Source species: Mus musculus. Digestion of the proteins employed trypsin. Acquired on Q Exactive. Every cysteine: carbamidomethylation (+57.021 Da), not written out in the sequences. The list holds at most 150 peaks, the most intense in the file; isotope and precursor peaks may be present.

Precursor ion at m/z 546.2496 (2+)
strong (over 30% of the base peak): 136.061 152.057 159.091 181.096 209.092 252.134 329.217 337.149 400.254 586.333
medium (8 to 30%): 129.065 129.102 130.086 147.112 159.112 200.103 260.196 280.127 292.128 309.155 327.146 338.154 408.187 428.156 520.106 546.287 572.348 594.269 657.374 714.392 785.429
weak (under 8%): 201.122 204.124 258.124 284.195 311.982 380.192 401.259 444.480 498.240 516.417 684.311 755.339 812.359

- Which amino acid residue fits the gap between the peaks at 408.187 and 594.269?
  Delta = 186.082; match: tryptophan (W) (residue mass 186.079).

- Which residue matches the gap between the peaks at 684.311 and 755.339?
  The residue matching the gap of 71.028 is alanine (A), residue mass 71.037.

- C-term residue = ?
  Lysine, K.

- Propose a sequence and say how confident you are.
  (pyro)-QPAGAWAS(ph)IK
Confidence: 99%

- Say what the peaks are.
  [(337.149, "b4"), (400.254, "y4-H3PO4"), (586.333, "y5-H3PO4"), (252.134, "a3"), (329.217, "y3-H3PO4"), (209.092, "b2"), (181.096, "a2"), (159.091, "imm(W)"), (309.155, "a4"), (714.392, "y7-H3PO4"), (129.102, "y1-H2O"), (147.112, "y1"), (408.187, "b5"), (260.196, "y2"), (280.127, "b3"), (785.429, "y8-H3PO4"), (129.065, "int(AG)"), (657.374, "y6-H3PO4"), (130.086, "y1-NH3"), (594.269, "b6"), (200.103, "int(AGA)"), (338.154, "b4 13C"), (684.311, "y5"), (258.124, "int(AW)"), (380.192, "a5"), (401.259, "y4-H3PO4 13C"), (812.359, "y7"), (755.339, "y6")]

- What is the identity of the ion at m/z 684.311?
  That's y5 at m/z 684.311, in other words the last 5 residues (WASIK), charge 1+.